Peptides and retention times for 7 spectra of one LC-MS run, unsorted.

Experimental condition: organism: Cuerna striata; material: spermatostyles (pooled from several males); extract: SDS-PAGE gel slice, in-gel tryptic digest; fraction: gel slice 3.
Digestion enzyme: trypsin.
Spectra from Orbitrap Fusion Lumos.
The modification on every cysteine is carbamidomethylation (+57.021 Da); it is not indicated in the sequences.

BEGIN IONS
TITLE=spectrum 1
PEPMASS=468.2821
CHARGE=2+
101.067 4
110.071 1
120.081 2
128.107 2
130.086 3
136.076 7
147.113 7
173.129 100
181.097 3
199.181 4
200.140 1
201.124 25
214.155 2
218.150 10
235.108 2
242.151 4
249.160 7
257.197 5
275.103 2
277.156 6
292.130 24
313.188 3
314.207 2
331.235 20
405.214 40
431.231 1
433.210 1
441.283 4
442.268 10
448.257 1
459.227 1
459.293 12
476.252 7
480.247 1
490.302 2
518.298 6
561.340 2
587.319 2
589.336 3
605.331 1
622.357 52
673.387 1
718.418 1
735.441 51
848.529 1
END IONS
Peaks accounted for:
147.11,y1
218.15,y2
331.24,y3
459.29,y4
622.36,y5
735.44,y6
848.53,y7
201.12,b2
314.21,b3
605.33,b5
718.42,b6
130.09,y1-NH3
200.14,y2-H2O
441.28,y4-H2O
442.27,y4-NH3
587.32,b5-H2O
173.13,a2
214.16,internal QL-CO
242.15,internal QL
249.16,internal IY-CO
277.16,internal IY
292.13,internal YQ
313.19,internal QLA
405.21,internal IYQ
476.25,internal YQLA
518.30,internal LIYQ
136.08,imm Y
Best candidate: SLIYQLAK
Chance of being right: 99%
Recorded at 66.0 min

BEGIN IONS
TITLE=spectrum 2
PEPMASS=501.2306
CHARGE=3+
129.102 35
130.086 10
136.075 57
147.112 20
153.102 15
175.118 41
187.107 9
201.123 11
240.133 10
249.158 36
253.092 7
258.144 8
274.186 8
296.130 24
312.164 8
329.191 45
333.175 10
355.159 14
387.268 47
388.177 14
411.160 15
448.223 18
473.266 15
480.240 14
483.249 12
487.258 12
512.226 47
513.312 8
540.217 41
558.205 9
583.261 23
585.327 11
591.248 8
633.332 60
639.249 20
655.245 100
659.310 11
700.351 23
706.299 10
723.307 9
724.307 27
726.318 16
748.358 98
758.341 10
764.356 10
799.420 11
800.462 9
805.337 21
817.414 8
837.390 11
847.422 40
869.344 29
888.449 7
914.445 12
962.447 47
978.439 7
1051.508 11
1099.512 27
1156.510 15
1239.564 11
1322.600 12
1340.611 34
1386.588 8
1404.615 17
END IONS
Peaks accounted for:
175.12,y1
274.19,y2
387.27,y3
633.33,y5
748.36,y6
847.42,y7
962.45,y8
1099.51,y9
1404.62,y12
540.22,b5
655.25,b6
869.34,b8
558.21,b10++
1239.56,y11-H2O
1340.61,y12-CH4SO
1386.59,y12-H2O
591.25,b6-CH4SO
805.34,b8-CH4SO
512.23,a5
253.09,internal HD
411.16,internal TGHD
Best candidate: PM(+15.99)TGHDVDMDLVR
Chance of being right: 95%
Recorded at 54.8 min

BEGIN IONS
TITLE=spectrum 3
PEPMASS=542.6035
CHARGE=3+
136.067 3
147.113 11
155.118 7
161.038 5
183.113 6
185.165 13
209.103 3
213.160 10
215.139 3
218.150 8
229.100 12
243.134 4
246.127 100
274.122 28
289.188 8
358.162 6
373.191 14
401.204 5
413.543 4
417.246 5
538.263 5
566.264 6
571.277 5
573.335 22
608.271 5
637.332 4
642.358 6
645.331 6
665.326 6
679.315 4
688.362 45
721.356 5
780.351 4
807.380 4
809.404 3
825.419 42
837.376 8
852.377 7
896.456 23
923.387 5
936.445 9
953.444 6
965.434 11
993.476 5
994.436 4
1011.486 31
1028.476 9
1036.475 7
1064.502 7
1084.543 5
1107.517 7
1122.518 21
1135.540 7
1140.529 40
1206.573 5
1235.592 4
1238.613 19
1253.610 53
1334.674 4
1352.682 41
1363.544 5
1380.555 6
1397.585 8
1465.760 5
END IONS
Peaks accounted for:
147.11,y1
218.15,y2
289.19,y3
417.25,y4
573.34,y6
688.36,y7
825.42,y8
896.46,y9
1011.49,y10
1140.53,y11
1253.61,y12
1352.68,y13
1465.76,y14
274.12,b2
373.19,b3
993.48,y10-H2O
1122.52,y11-H2O
1235.59,y12-H2O
1334.67,y13-H2O
246.13,a2
185.17,internal LV-CO
209.10,internal AH
213.16,internal LV
215.14,internal LE-CO
243.13,internal LE
358.16,internal LED
Best candidate: CLVLEDAHN(+0.98)GVQAAK
Chance of being right: 99%
Recorded at 54.2 min

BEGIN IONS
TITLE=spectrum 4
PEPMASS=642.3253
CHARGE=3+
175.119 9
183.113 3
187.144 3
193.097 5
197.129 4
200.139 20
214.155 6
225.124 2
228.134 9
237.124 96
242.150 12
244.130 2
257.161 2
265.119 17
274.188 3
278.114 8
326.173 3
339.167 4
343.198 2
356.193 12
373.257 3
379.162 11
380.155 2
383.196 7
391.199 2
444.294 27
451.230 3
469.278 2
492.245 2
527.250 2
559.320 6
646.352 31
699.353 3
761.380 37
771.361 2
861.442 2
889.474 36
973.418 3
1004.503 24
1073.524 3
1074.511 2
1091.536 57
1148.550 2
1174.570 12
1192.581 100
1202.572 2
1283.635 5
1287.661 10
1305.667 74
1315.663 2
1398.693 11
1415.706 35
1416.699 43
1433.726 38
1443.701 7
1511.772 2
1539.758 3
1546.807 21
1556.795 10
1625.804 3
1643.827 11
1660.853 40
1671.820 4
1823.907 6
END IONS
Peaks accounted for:
175.12,y1
274.19,y2
373.26,y3
444.29,y4
559.32,y5
646.35,y6
761.38,y7
889.47,y8
1004.50,y9
1091.54,y10
1192.58,y11
1305.67,y12
1433.73,y13
1546.81,y14
1660.85,y15
1823.91,y16
265.12,b2
379.16,b3
492.25,b4
257.16,y2-NH3
1073.52,y10-H2O
1074.51,y10-NH3
1174.57,y11-H2O
1287.66,y12-H2O
1415.71,y13-H2O
1416.70,y13-NH3
1643.83,y15-NH3
237.12,a2
200.14,internal NI-CO
214.16,internal IQ-CO
228.13,internal NI
242.15,internal IQ
244.13,internal DK
278.11,internal YN
343.20,internal QLT
356.19,internal NIQ
391.20,internal YNI
469.28,internal NIQL
Best candidate: TYNIQLTSDKDSDAVVR
Chance of being right: 99%
Recorded at 60.2 min

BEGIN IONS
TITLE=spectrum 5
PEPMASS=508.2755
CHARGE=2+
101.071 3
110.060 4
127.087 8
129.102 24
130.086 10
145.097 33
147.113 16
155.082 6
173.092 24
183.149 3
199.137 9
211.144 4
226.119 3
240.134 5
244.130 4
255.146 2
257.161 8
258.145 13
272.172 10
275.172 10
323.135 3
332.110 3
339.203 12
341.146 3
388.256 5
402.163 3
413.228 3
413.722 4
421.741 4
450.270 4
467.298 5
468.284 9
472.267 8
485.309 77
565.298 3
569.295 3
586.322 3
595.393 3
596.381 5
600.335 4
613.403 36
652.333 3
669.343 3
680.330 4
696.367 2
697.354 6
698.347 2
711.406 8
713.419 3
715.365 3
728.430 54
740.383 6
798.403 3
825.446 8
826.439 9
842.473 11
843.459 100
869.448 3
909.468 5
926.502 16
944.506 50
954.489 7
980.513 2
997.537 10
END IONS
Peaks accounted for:
147.11,y1
275.17,y2
388.26,y3
485.31,y4
613.40,y5
728.43,y6
843.46,y7
944.51,y8
173.09,b2
129.10,y1-H2O
130.09,y1-NH3
257.16,y2-H2O
258.15,y2-NH3
467.30,y4-H2O
468.28,y4-NH3
596.38,y5-NH3
711.41,y6-NH3
825.45,y7-H2O
826.44,y7-NH3
413.23,y7-H2O++
413.72,y7-NH3++
926.50,y8-H2O
155.08,b2-H2O
145.10,a2
183.15,internal PL-CO
211.14,internal PL
244.13,internal DK
332.11,internal TN(+0.98)D
339.20,internal PLQ
101.07,imm Q
Best candidate: ATN(+0.98)DKPLQK
Chance of being right: 95%
Recorded at 21.8 min

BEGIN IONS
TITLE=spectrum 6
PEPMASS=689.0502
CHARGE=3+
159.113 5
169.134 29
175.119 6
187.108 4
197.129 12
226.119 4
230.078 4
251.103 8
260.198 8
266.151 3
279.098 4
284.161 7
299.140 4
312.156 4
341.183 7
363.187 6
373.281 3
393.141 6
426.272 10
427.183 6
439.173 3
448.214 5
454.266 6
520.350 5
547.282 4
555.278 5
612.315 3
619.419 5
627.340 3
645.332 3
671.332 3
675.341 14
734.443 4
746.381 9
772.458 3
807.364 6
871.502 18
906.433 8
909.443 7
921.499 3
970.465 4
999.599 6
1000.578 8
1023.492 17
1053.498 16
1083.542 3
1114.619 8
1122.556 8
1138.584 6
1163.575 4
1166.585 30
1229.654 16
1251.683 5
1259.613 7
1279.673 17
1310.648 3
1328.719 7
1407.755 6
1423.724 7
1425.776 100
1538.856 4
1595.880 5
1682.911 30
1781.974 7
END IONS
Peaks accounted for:
260.20,y2
373.28,y3
520.35,y4
619.42,y5
734.44,y6
871.50,y7
999.60,y8
1114.62,y9
1229.65,y10
1328.72,y11
1425.78,y12
1538.86,y13
1595.88,y14
1682.91,y15
1781.97,y16
187.11,b2
284.16,b3
1407.76,y12-H2O
266.15,b3-H2O
159.11,a2
169.13,internal PV-CO
197.13,internal PV
312.16,internal PVD
341.18,internal PVSG
427.18,internal PVDD
454.27,internal PVSGL
555.28,internal PVDDK
Best candidate: VSPVSGLPVDDKHDVFLLK
Chance of being right: 99%
Recorded at 85.4 min

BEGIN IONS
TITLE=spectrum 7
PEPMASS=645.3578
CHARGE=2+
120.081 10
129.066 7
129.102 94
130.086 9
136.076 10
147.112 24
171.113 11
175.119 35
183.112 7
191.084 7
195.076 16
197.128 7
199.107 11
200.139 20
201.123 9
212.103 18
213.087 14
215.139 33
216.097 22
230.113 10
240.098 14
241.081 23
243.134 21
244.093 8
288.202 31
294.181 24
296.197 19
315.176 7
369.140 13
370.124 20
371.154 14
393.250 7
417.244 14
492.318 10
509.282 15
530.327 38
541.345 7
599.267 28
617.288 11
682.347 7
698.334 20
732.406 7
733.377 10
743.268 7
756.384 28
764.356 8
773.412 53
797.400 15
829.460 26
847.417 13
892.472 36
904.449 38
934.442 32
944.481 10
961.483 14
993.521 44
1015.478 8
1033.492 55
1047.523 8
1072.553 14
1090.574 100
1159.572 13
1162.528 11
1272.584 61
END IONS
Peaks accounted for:
147.11,y1
294.18,y2
393.25,y3
492.32,y4
892.47,y8
993.52,y9
1090.57,y10
200.14,b2
129.10,y1-H2O
130.09,y1-NH3
1072.55,y10-H2O
183.11,b2-NH3
371.15,internal PTGD
599.27,internal PTGDLD
120.08,imm F
Best candidate: AKPTGDLDVVFK
Chance of being right: 99%
Recorded at 60.9 min